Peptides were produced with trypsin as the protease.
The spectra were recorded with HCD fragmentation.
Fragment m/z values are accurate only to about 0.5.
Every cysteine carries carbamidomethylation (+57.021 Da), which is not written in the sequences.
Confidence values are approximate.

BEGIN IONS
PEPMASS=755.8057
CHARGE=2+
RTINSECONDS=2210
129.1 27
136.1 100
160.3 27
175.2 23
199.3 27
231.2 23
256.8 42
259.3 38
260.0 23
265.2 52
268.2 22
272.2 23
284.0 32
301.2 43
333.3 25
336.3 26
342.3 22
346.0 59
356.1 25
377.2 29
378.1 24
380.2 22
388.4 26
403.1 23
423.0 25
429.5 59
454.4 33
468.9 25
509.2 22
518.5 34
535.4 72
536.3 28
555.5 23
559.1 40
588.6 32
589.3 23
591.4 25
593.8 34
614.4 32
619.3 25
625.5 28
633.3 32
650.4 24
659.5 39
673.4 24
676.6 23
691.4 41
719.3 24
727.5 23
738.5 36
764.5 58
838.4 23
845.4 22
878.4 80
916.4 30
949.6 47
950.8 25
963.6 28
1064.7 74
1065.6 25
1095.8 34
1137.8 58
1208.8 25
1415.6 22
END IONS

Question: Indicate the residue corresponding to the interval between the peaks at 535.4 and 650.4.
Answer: Taking the difference yields 115.0, in agreement with aspartate (D), residue mass 115.0.

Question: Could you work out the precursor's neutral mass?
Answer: Take the m/z, subtract 1.00728, multiply what remains by 2, and you get 1509.597 Da.

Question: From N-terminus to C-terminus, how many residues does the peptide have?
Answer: Number of residues: 14.

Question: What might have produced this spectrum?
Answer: (pyro)-QAYTDANNDGTSDR - almost certain, 99%

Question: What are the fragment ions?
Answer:
ion	m/z
imm(Y)	136.1
y1	175.2
y3	377.2
b4-H2O	429.5
y5	535.4
y5 iso1	536.3
b6	633.3
y6	650.4
y7	764.5
y8	878.4
y9	949.6
y9 iso1	950.8
y10	1064.7
y10 iso1	1065.6